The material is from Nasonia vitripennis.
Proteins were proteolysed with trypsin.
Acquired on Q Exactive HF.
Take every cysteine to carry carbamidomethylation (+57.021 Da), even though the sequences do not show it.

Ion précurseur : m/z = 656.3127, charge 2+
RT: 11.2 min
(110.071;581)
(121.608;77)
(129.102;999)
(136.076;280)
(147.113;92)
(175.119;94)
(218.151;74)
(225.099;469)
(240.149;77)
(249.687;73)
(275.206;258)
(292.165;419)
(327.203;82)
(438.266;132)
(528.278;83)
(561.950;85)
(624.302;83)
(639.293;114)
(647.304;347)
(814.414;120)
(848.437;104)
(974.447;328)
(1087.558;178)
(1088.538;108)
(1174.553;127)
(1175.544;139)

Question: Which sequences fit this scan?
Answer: HSICGTPQQQR (0.99)

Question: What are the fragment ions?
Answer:
m/z 175.12: y1
m/z 814.41: y7
m/z 974.45: y8
m/z 1174.55: y10
m/z 225.10: b2
m/z 647.30: prec-H2O++
m/z 110.07: imm. H

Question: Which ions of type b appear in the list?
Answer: b2.

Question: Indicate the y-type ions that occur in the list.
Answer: y1, y7, y8 and y10.